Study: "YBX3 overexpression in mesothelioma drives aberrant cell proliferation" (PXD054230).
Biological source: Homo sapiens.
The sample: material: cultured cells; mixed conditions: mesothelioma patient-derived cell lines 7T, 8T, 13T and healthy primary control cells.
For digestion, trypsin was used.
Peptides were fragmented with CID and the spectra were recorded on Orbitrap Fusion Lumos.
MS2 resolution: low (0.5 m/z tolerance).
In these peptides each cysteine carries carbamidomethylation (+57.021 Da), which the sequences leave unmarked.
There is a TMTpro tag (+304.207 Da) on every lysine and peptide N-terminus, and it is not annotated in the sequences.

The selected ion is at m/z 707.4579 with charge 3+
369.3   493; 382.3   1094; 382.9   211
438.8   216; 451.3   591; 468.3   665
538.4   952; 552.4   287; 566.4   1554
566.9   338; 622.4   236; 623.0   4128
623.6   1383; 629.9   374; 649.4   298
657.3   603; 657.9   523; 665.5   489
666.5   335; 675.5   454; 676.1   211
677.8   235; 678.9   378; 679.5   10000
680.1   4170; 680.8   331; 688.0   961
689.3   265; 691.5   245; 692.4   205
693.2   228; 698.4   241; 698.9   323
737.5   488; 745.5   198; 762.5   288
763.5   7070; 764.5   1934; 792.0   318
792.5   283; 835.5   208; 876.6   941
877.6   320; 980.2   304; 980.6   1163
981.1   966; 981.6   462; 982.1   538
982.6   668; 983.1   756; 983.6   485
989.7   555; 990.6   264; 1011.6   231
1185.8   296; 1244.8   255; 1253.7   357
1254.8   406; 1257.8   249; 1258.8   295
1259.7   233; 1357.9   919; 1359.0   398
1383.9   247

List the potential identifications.
KPTPVLLPQSK
Conf.: 99%
Not ruled out: n/a

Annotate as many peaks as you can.
b7 2+ 679.5, y4 763.5, b6 2+ 623.0, y4 M+1 764.5, b5 2+ 566.4, y4 2+ 382.3, y2 538.4, y5 876.6, b7 1357.9, b3 2+ 468.3, y1 451.3, y6 989.7, b1 2+ 369.3, b1 737.5, b7 M+1 1359.0, y5 M+1 877.6, b9 2+ 792.0, y3-NH3 649.4, y8 1185.8, y6 M+1 990.6, b6 1244.8, y10 1383.9, y5 2+ 438.8, y4-H2O 745.5

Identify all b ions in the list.
b1, b3, b5, b6, b7 and b9.

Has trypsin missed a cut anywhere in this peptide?
No missed cleavages.